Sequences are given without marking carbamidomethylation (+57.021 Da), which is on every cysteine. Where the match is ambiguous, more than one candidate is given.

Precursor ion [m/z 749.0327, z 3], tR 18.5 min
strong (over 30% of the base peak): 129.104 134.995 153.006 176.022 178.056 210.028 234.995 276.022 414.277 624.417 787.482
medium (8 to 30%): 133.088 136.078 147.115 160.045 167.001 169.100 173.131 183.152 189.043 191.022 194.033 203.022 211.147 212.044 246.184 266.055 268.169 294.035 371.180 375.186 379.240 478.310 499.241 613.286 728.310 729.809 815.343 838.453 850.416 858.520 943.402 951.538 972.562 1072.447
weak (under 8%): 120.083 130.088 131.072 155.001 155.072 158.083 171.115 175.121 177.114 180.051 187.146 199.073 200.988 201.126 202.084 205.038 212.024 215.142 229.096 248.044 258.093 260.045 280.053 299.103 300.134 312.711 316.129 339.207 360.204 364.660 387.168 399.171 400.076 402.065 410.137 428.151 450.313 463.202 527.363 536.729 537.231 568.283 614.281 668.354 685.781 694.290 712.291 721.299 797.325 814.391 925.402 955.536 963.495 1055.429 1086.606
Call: CPLQNDSQESNNAYPLPAVK [0.90]
Modifications: only the fixed ones; Share of listed intensity explained: 41%; Bond coverage: 17 of 19; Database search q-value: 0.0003; Source protein: Nonsense-mediated mRNA decay factor SMG7 (Smg7, Q5RJH6); Organism: Mus musculus; Precursor neutral mass: 2244.076 Da; Residues whose order the peaks leave open: C1-P2, P17-A18
Peaks accounted for: [(129.104, "y1-H2O"), (130.088, "y1-NH3"), (136.078, "Imm-Y"), (147.115, "y1"), (246.184, "y2"), (258.093, "b2"), (268.169, "internal PAV"), (300.134, "internal NNA"), (312.711, "y6^2"), (316.129, "internal SNN"), (339.207, "internal PLQ"), (371.180, "b3"), (379.240, "internal PLPA"), (387.168, "internal SNNA"), (414.277, "y4"), (463.202, "internal NNAY"), (478.310, "internal PLPAV"), (499.241, "b4"), (527.363, "y5"), (568.283, "internal PLQND"), (613.286, "b5"), (624.417, "y6"), (728.310, "b6"), (787.482, "y7"), (815.343, "b7"), (858.520, "y8"), (925.402, "b8-H2O"), (943.402, "b8"), (955.536, "y9-NH3"), (972.562, "y9"), (1055.429, "b9-NH3"), (1072.447, "b9"), (1086.606, "y10")]

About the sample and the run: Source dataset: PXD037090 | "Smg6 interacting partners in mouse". The sample comes from Mus musculus. Recorded for this sample: material: testis lysate; treatment: immunoprecipitation with anti-SMG7. The digestion used trypsin. Peptides were fragmented with HCD and the spectra were recorded on LTQ Orbitrap Elite.